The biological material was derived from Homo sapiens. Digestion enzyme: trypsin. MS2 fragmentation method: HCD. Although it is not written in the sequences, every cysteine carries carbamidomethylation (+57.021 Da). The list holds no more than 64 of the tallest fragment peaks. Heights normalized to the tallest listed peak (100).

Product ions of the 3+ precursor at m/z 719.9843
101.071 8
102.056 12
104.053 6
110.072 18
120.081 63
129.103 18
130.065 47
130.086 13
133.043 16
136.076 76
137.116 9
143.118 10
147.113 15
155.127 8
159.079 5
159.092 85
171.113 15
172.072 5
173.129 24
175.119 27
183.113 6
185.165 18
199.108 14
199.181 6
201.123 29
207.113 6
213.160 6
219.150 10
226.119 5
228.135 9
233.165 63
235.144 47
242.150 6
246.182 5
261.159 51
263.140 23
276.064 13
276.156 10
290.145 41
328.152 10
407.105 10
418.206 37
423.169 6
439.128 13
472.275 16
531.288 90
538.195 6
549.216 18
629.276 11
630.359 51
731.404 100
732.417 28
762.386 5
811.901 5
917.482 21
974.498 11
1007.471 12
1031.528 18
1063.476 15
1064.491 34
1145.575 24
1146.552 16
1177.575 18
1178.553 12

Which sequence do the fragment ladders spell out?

The precursor is at m/z 719.9843, its charge is 3+, and its neutral mass is 2156.931 Da.

y ions read from the C-terminal end; the starting point is water plus a proton (19.018):
y1 175.119: +156.101 = R
y2 290.145: +115.026 = perhaps D
y3 418.206: +128.061 = Q
y4 531.288: +113.082 = L/I
y5 630.359: +99.071 = V
y6 731.404: +101.045 = T
y7 917.482: +186.078 = W
y8 974.498: +57.016 = G
y9 1031.528: +57.030 = G
y10 1145.575: +114.047 = N
From the last y ion up to MH+: 1012.36 = an unread stretch

b series from the N-terminal end, starting value H+ (1.007):
b2 263.140: +262.133 = a gap that could be V + Y
b3 423.169: +160.029 = C(+57.02)
b4 538.195: +115.026 = D

b 538.195 plus y 1145.575 differs from the neutral mass plus two protons by 475.18 = an unread stretch

Sequence with mass gaps: {262.133}CD{475.18}NGGWTVLQ{115.026}R. Read L as L or I.

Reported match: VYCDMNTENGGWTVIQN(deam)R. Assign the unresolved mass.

VY accounts for the 262.133 gap (calc. 262.132).
MNTE accounts for the 475.18 gap (calc. 475.174).
N(deam) accounts for the 115.026 gap (calc. 115.027).
The peptide's calculated mass is 2156.926 Da.

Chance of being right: 95%
Ion assignments:
| m/z | ion |
|---|---|
| 175.119 | y1 |
| 290.145 | y2 |
| 418.206 | y3 |
| 531.288 | y4 |
| 630.359 | y5 |
| 731.404 | y6 |
| 917.482 | y7 |
| 974.498 | y8 |
| 1031.528 | y9 |
| 1145.575 | y10 |
| 263.140 | b2 |
| 423.169 | b3 |
| 538.195 | b4 |
| 235.144 | a2 |
| 172.072 | internal-NG |
| 173.129 | internal-TV-CO |
| 183.113 | internal-TV-H2O |
| 185.165 | internal-VI-CO |
| 201.123 | internal-TV |
| 213.160 | internal-VI |
| 242.150 | internal-IQ |
| 276.064 | internal-CD |
| 407.105 | internal-CDM |
| 439.128 | internal-YCD |
| 101.071 | imm Q |
| 102.056 | imm E |
| 104.053 | imm M |
| 133.043 | imm C(cam) |
| 136.076 | imm Y |
| 159.092 | imm W |